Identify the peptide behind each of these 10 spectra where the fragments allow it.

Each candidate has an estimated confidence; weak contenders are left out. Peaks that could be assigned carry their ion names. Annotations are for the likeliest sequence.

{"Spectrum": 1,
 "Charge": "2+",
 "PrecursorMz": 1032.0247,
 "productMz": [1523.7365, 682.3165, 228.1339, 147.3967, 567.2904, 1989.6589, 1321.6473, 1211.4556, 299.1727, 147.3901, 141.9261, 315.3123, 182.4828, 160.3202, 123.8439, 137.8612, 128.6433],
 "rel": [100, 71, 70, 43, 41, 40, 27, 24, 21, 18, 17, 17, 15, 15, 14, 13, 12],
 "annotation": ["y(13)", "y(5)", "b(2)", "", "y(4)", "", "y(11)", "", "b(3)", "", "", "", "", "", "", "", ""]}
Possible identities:
1) NLAQITTSDNPLLN(+0.98)QYTR	90%

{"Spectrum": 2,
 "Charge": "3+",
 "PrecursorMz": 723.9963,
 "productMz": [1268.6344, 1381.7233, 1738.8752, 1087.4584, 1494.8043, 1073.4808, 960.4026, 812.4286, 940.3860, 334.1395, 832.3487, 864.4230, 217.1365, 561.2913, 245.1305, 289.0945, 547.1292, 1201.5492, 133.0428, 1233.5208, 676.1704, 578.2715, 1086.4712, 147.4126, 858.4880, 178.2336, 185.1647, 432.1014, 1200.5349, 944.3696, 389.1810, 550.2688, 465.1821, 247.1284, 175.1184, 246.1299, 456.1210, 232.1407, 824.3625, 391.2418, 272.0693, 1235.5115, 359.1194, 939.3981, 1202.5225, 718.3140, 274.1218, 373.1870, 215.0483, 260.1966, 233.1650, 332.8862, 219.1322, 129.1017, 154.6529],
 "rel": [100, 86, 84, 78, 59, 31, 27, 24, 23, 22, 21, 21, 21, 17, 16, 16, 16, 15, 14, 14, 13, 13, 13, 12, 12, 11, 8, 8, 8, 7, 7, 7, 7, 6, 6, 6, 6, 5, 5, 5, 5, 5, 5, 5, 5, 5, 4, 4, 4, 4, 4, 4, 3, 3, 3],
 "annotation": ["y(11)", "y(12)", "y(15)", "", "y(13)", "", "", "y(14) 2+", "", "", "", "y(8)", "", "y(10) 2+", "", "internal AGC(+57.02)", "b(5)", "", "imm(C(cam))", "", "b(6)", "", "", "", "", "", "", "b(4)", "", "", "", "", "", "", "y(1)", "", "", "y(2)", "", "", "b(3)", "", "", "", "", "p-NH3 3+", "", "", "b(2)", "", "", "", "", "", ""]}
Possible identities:
1) C(+39.99)AGC(+57.02)DELIFTRPYTAAEGR	75%

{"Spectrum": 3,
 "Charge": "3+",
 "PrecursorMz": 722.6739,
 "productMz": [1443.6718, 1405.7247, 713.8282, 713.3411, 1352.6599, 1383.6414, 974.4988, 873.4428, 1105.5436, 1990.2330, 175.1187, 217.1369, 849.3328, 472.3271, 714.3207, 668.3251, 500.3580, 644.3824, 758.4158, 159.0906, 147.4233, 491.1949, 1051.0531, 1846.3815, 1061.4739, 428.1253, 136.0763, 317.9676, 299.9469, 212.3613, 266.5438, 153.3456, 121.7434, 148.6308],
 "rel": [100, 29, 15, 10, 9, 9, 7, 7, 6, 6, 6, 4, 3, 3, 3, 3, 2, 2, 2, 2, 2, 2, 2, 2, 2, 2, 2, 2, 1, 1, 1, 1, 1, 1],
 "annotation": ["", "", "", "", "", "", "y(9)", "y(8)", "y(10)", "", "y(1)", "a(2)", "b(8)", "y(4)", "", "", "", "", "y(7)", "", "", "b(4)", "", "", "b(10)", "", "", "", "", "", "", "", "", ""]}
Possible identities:
1) MLMDPM(+15.99)GGIVMTN(+0.98)DGNAILR	55%
2) MLMDPM(+15.99)GGIVMTNDGN(+0.98)AILR	25%

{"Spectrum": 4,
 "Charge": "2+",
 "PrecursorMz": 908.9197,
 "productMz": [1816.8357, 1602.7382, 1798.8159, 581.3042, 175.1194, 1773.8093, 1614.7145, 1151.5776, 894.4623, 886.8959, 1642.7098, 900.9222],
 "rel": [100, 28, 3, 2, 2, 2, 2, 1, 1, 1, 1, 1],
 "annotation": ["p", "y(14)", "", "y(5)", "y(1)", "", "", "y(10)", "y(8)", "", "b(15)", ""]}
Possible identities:
1) VDATQEQELAESYGVR with a sodium ion in place of a proton (+21.982 Da); the site is not settled	40%

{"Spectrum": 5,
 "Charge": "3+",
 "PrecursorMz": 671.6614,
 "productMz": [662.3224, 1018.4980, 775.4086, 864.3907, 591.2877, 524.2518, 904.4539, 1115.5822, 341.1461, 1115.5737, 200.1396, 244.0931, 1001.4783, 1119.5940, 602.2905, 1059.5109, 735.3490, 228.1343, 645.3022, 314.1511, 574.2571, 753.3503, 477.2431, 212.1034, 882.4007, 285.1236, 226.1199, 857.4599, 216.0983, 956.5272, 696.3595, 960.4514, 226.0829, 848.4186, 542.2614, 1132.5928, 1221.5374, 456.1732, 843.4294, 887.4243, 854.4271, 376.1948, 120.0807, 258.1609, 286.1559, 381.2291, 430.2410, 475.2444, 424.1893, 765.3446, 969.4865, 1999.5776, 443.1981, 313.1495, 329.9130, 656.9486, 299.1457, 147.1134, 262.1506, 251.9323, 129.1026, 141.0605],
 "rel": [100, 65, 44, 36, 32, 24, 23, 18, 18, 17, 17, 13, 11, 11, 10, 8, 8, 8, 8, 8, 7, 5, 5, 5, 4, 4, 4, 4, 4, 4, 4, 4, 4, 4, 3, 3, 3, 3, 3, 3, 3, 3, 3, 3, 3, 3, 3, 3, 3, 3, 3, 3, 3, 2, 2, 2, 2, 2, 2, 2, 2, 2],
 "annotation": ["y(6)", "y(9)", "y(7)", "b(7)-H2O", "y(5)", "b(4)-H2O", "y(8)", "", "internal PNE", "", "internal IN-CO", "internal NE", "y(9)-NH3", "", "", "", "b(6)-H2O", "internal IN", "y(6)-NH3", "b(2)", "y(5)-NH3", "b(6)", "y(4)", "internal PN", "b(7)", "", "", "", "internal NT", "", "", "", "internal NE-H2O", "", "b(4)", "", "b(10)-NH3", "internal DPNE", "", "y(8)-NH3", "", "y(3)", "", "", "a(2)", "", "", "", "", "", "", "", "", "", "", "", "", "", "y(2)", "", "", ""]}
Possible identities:
1) (+27.99)-VWLDPNEINEIANTNSR	85%

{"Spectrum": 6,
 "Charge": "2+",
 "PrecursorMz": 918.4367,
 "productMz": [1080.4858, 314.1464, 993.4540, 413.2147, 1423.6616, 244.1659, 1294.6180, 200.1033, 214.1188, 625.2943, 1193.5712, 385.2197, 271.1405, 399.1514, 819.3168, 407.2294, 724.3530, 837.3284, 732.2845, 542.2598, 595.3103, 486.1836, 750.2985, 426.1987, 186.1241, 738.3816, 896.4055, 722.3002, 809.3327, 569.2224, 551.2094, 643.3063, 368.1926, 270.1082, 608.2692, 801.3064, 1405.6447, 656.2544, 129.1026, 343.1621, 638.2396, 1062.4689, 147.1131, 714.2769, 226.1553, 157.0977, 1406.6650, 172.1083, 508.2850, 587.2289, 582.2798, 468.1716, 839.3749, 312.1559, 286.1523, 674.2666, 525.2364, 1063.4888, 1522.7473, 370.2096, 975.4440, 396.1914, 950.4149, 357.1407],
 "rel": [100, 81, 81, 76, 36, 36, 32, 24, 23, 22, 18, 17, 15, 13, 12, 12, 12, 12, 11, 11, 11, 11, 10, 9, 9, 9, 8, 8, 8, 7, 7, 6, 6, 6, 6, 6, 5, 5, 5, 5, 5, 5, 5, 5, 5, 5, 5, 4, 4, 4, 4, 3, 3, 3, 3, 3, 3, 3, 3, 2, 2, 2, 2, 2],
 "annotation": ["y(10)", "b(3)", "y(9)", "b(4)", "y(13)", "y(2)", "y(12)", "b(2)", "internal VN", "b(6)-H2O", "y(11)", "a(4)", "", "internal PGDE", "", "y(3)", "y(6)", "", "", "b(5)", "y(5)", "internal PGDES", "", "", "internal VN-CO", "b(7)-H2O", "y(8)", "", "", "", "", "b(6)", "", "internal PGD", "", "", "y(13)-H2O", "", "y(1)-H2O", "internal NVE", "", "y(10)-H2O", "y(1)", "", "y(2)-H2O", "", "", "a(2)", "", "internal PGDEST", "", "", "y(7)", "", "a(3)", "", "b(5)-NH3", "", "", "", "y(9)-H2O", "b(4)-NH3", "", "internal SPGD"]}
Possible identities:
1) (+43.01)-GVNVETISPGDESTYPK	85%

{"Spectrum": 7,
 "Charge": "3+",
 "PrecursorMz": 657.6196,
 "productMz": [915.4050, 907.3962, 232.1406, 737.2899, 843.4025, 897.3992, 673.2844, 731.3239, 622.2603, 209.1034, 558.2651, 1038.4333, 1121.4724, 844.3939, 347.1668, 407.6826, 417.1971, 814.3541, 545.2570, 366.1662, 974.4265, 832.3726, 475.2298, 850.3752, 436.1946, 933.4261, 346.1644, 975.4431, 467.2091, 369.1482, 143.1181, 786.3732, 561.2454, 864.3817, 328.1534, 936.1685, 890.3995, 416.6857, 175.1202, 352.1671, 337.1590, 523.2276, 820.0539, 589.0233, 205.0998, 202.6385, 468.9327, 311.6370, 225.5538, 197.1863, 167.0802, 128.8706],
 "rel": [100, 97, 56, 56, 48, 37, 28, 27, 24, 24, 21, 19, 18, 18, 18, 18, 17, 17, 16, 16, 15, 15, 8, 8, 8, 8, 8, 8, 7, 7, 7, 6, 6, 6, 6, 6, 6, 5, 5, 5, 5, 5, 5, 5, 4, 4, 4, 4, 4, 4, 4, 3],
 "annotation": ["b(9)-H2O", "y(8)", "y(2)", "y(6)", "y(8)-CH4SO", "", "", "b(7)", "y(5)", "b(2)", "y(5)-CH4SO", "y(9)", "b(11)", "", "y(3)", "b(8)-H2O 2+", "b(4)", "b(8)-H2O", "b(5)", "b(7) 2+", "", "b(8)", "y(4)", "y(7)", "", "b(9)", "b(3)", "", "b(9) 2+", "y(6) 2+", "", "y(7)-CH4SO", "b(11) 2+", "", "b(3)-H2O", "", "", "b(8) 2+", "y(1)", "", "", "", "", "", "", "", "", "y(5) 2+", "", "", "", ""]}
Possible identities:
1) AHHAQGETTMGLDM(+15.99)QN(+0.98)GR	99%

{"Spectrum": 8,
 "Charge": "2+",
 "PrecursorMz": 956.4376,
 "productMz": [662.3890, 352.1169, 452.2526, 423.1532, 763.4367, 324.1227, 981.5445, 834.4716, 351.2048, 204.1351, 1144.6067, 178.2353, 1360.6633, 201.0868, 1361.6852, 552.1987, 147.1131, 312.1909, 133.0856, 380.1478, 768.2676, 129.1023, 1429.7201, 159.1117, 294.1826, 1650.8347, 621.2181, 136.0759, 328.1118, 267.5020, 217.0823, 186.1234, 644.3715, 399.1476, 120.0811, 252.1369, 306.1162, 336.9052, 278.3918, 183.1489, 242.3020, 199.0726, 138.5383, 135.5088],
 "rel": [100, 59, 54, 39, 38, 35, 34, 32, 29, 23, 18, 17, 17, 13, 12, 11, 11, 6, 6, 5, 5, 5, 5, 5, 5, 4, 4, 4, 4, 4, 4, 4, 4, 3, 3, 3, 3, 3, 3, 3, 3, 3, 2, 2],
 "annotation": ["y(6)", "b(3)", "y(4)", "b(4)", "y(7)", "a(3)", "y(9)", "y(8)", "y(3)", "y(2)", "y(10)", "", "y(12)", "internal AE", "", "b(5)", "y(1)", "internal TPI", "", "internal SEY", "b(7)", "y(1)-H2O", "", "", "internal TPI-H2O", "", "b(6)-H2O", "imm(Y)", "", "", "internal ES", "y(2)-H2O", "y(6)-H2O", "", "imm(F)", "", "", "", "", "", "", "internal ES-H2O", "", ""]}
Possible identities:
1) C(+47.98)SLAESEYFATPITFGK	85%

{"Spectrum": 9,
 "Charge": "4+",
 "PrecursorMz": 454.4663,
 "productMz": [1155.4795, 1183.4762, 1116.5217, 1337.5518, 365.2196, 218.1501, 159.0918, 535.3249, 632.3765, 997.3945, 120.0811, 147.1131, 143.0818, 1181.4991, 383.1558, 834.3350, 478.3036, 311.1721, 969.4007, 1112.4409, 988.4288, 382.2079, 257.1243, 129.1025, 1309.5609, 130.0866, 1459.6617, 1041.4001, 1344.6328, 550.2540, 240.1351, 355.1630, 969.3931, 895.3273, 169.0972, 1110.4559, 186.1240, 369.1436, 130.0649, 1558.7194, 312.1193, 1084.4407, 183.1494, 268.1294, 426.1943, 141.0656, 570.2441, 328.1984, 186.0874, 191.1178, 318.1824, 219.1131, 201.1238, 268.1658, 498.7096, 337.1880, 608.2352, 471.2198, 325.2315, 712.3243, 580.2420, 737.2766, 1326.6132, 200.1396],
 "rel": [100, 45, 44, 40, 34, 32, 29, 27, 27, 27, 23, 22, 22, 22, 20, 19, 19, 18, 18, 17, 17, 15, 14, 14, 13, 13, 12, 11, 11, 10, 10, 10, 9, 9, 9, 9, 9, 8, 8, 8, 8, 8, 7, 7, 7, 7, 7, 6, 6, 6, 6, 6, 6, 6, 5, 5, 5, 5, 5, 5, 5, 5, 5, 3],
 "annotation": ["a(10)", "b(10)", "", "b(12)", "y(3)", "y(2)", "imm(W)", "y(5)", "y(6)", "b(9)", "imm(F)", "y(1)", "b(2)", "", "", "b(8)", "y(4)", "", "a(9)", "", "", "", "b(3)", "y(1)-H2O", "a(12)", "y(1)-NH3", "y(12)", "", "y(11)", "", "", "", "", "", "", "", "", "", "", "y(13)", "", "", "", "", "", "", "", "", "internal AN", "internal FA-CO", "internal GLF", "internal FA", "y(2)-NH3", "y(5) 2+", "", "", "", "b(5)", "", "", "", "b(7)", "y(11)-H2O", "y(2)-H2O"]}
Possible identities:
1) AANVDVEPYWPGLFAK and a calcium ion in place of two protons (+37.947 Da), position not fixed by the fragments	90%

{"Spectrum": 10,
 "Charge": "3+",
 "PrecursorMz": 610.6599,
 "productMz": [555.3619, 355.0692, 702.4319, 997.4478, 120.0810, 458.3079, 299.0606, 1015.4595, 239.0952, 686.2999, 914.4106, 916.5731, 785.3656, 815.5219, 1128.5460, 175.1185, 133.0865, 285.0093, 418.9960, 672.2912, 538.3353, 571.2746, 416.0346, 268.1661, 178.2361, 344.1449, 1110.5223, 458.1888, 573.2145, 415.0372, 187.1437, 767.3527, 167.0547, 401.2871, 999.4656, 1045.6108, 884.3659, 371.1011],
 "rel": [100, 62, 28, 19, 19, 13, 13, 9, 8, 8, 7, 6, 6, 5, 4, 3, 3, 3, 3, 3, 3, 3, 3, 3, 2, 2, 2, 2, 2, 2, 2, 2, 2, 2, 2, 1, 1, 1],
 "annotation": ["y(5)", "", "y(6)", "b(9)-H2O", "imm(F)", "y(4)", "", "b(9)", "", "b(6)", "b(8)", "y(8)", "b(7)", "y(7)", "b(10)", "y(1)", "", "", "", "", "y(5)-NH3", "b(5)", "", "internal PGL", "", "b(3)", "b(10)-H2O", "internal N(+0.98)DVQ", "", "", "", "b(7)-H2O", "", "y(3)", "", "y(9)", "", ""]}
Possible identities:
1) LN(+0.98)DVQDVETLFPGLLR	95%

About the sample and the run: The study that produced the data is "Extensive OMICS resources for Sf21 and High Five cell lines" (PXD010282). Species listed for the study: Spodoptera frugiperda and Trichoplusia ni. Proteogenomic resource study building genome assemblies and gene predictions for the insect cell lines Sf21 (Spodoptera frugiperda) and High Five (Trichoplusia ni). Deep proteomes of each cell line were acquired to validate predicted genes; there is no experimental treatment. The peptides result from digestion with trypsin. The peak lists were processed by MaxQuant, which moves fragments of known charge to their 1+ m/z.